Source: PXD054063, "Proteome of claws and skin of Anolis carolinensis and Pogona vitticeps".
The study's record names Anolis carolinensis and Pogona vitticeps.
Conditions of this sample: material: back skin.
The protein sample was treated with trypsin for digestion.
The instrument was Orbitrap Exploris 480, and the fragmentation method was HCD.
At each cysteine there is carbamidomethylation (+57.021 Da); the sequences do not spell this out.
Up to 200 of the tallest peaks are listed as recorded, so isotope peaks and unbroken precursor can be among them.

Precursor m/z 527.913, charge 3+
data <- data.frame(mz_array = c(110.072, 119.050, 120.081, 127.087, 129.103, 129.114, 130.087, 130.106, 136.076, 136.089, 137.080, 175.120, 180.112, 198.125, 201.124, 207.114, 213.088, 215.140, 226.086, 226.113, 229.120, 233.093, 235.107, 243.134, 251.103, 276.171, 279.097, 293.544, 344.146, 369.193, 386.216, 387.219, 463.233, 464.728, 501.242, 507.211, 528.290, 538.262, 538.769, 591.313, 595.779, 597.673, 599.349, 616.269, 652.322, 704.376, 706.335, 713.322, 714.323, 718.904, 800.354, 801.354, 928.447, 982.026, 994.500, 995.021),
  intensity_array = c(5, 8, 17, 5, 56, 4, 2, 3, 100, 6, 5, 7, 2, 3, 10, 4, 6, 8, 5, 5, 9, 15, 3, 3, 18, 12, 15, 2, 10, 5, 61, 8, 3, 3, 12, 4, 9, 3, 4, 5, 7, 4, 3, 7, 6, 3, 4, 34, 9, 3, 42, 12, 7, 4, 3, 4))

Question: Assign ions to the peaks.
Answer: 175.120 y1 +R | 386.216 y3 +PN | 501.242 y4 +D | 616.269 y5 +D | 713.322 y6 +P | 800.354 y7 +S | 928.447 y8 +K | 464.728 y8++ | 538.262 y9++ +F | 595.779 y10++ +D | 652.322 y11++ +L | 279.097 b2 +YD | 507.211 b4 +LD | 369.193 y3-NH3 | 251.103 a2 | 201.124 int(DL-CO) | 213.088 int(PD) | 229.120 int(DL) | 276.171 int(FK) | 344.146 int(DLD) | 120.081 imm. F | 129.114 imm. R | 136.076 imm. Y | 137.080 imm. Y isotope | 387.219 y3 isotope | 538.769 y9++ isotope | 714.323 y6 isotope | 801.354 y7 isotope

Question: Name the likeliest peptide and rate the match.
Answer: YDLDFKSPDDPNR
ID confidence: 99%

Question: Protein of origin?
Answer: Beta-enolase (ENO3, A0ABM5EJR9, Pogona vitticeps), residues 257 to 269.

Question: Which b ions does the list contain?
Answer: b2 and b4.